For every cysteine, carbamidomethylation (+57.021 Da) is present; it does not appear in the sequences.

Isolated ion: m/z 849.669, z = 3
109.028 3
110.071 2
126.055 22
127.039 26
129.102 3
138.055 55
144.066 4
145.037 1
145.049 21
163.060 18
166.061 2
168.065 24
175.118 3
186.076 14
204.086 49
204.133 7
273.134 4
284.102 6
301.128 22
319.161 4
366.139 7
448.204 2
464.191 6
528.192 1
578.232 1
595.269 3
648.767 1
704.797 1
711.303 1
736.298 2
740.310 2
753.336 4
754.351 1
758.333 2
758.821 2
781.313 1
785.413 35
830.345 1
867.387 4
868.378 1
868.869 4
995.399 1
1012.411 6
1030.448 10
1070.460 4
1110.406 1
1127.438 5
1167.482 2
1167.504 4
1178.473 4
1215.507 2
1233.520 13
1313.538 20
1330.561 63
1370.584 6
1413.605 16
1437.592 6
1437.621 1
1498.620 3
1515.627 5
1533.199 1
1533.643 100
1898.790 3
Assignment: YHYN(HexNAc2Hex5)GTFEDGK (confidence 0.90)
Modifications: an N-glycan of composition HexNAc2Hex5 on N4
Chemical formula: C106H155N17O55
Interpreted peaks: 110.071: imm. H, 129.102: y1-H2O, 138.055: oxonium HexNAc fragment, 144.066: oxonium HexNAc fragment, 168.065: oxonium HexNAc-2H2O, 186.076: oxonium HexNAc-H2O, 204.086: oxonium HexNAc, 204.133: y2, 273.134: a2, 301.128: b2, 319.161: y3, 366.139: oxonium HexHexNAc, 448.204: y4, 464.191: b3, 528.192: oxonium Hex2HexNAc, 578.232: b4, 595.269: y5, 736.298: b6, 753.336: y7, 867.387: y8, 868.869: Y2++, 995.399: b8-NH3, 1012.411: b8, 1030.448: y9, 1110.406: b9-NH3, 1127.438: b9, 1167.504: y10, 1330.561: Y0, 1533.643: Y1, 1898.790: Y3

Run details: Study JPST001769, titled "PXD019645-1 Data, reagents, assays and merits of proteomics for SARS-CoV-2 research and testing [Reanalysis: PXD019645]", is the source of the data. Enzyme used for proteolysis: trypsin. Instrument for these spectra: Orbitrap Fusion Lumos.